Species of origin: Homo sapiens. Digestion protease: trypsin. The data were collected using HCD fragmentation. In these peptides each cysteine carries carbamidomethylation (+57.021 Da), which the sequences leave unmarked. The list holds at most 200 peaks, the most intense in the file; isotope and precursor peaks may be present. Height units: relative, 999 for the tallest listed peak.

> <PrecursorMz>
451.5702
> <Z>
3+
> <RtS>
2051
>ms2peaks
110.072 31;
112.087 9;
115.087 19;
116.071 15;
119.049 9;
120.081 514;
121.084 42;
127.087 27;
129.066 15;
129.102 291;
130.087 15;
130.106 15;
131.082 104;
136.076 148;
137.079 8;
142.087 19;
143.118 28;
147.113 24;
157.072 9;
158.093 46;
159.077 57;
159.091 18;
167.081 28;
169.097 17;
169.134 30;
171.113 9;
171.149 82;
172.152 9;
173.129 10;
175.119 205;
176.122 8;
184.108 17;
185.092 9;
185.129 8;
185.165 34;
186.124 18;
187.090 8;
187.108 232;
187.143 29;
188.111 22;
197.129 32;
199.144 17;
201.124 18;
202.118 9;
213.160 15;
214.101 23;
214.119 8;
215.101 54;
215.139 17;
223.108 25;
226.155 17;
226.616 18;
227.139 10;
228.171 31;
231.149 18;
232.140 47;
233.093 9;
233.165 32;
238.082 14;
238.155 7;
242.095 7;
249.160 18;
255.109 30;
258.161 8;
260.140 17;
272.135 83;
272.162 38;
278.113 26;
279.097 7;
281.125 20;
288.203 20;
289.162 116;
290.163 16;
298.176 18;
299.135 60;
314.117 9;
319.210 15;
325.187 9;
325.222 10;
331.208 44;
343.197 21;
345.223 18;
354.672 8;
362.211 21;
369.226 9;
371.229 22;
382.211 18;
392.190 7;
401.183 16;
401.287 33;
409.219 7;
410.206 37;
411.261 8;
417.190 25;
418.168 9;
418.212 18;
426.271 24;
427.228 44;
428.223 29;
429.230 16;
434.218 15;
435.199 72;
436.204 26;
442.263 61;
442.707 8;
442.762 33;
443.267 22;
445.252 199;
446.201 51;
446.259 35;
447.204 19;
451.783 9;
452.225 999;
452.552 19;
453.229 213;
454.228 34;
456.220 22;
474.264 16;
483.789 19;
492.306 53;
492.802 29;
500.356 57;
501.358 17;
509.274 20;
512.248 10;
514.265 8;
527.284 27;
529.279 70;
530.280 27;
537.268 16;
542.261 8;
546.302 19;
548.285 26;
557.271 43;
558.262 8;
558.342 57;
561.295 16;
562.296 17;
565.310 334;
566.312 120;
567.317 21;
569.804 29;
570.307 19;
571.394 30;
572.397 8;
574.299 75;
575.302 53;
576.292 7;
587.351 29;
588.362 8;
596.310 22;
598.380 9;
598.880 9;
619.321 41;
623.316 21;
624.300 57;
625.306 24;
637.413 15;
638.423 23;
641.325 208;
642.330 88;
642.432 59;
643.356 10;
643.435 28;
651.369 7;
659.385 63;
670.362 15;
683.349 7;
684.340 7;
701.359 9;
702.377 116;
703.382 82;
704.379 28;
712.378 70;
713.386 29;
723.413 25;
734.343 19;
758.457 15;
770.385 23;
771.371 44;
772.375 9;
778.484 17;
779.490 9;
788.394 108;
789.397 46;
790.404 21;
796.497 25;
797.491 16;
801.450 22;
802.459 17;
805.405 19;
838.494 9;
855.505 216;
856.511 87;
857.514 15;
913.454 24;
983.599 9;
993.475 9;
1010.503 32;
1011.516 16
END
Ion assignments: y1 at 175.119, y2 at 289.162, y3^2+ at 226.616, y4 at 565.310, y5 at 712.378, y7 at 913.454, y8 at 1010.503, y9^2+ at 569.804, b2 at 215.101, b3 at 343.197, b5 at 527.284, b6 at 641.325, b7 at 788.394, y1-NH3 at 158.093, y2-NH3 at 272.135, y3-H2O at 434.218, y3-NH3 at 435.199, y4-NH3 at 548.285, y8-NH3 at 993.475, y9-NH3^2+ at 561.295, b3-H2O at 325.187, b5-H2O at 509.274, b6-H2O at 623.316, b6-NH3 at 624.300, b7-H2O at 770.385, b7-NH3 at 771.371, a2 at 187.108, int PS-H2O at 167.081, int PS at 185.092, int KP at 226.155, int VK at 228.171, int YN at 278.113, int PSN-H2O at 281.125, int PSN at 299.135, int VKP at 325.222, int KPSN at 427.228, int PSNF at 446.201, R-NH3 immonium at 112.087, F immonium at 120.081, Y immonium at 136.076, F immonium isotope at 121.084, Y immonium isotope at 137.079, y1 isotope at 176.122, a2 isotope at 188.111, y2 isotope at 290.163, y3-NH3 isotope at 436.204, int PSNF isotope at 447.204, y4 isotope at 566.312, y4 2nd isotope at 567.317, y9^2+ isotope at 570.307, b6-NH3 isotope at 625.306, b6 isotope at 642.330, y5 isotope at 713.386, b7-NH3 isotope at 772.375, b7 isotope at 789.397, b7 2nd isotope at 790.404
Suggested sequence: DVKPSNFLYNR, 99%
Formula: C61H93N17O18
Monoisotopic mass: 1351.6884 Da
Cleavages seen: 9 of 10
Species: Homo sapiens
Precursor neutral mass: 1351.689 Da
Residues whose order the peaks leave open: D1-V2